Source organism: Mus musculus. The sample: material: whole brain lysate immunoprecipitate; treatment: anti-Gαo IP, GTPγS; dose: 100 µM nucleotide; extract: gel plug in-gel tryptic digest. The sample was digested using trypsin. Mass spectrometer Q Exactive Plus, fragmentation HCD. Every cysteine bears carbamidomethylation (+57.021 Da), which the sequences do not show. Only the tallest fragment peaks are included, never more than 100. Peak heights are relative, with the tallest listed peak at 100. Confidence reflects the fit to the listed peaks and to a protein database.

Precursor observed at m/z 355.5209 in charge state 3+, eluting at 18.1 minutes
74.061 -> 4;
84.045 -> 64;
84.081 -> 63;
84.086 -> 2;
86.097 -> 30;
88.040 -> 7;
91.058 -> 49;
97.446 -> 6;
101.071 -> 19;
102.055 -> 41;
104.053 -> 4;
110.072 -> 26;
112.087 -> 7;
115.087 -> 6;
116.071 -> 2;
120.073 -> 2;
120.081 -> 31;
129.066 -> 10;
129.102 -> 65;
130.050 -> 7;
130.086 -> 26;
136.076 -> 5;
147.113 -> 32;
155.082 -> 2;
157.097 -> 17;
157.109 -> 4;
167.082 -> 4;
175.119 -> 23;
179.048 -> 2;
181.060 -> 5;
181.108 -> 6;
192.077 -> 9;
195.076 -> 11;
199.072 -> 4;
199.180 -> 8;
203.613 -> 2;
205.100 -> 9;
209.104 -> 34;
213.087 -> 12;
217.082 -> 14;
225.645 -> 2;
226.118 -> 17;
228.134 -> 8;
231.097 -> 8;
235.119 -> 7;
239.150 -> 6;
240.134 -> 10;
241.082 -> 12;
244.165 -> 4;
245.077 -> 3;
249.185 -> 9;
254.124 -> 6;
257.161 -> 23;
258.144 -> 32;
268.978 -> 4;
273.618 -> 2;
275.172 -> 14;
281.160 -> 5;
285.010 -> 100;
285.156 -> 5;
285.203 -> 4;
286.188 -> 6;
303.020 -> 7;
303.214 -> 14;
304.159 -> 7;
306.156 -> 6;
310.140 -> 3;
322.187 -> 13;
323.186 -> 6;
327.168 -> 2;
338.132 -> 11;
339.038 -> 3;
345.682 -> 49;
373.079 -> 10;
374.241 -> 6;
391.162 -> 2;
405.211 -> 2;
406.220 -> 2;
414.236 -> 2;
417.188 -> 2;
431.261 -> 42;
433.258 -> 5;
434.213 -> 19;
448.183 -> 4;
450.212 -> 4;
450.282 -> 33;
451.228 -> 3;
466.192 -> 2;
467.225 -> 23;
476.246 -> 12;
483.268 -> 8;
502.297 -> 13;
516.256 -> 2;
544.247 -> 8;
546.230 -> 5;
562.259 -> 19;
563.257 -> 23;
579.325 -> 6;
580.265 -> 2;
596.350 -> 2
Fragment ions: 147.113 [y1 +K] | 74.061 [y1^2] | 275.172 [y2 +Q] | 374.241 [y3 +V] | 431.261 [y4 +G] | 502.297 [y5 +A] | 209.104 [b2 +AH] | 306.156 [b3 +P] | 434.213 [b4 +Q] | 563.257 [b5 +E] | 129.102 [y1-H2O] | 130.086 [y1-NH3] | 257.161 [y2-H2O] | 258.144 [y2-NH3] | 414.236 [y4-NH3] | 417.188 [b4-NH3] | 546.230 [b5-NH3] | 273.618 [b5-NH3^2] | 181.108 [a2] | 406.220 [a4] | 228.134 [internal AGV] | 285.156 [internal GVQ] | 84.045 [immonium E-H2O] | 84.081 [immonium K-NH3] | 101.071 [immonium Q] | 102.055 [immonium E] | 110.072 [immonium H]
Peptide: AHPQEAGVQK
Assignment confidence: secure
Molecular formula: C45H73N15O15
Error: -0.2 ppm
Intensity explained: 43%
Bonds covered: 8 of 9
Protein: Armadillo repeat-containing protein 6 (Armc6, Q8BNU0)
Protein's organism: Mus musculus
Order not shown by the fragments: A1-H2